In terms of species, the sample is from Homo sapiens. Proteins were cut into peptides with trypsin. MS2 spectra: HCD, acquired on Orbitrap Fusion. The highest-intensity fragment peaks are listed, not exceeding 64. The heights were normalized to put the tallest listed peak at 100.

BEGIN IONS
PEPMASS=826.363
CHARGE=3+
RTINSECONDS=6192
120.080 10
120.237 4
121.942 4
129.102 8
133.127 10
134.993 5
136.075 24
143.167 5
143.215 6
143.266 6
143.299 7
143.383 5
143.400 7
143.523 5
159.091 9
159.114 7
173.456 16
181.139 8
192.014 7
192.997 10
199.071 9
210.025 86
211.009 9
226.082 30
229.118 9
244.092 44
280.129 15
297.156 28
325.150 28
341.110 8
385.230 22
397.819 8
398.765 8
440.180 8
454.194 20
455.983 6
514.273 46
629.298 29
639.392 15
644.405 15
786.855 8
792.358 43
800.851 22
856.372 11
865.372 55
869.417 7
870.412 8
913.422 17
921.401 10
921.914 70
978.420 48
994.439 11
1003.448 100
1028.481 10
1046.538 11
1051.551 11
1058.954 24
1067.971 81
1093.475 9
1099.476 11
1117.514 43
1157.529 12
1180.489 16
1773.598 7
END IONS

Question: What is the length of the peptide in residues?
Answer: 20 amino acid residues.

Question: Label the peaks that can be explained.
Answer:
mz,ion
181.139,y1 +R[Label:13C(6)]
385.230,y3 +FG
514.273,y4 +E
629.298,y5 +D
792.358,y6 +Y
921.401,y7 +E
978.420,y8 +G
1180.489,y10 +SD
800.851,y13(2+) +R[Label:13C(6)]EE
865.372,y14(2+) +E
921.914,y15(2+) +I
1003.448,y16(2+) +Y
1067.971,y17(2+) +E
1117.514,y18(2+) +V
244.092,b2 +EN
856.372,y14-H2O(2+)
994.439,y16-H2O(2+)
1058.954,y17-H2O(2+)
226.082,b2-H2O
325.150,b3-H2O
454.194,b4-H2O
229.118,int(VE)
120.080,F immonium
136.075,Y immonium

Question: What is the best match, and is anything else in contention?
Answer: ENVEYIER[Label:13C(6)]EESDGEYDEFGR[Label:13C(6)], probability 99%

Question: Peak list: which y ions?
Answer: y1, y3, y4, y5, y6, y7, y8, y10, y13, y14, y15, y16, y17 and y18.

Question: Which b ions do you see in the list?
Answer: b2.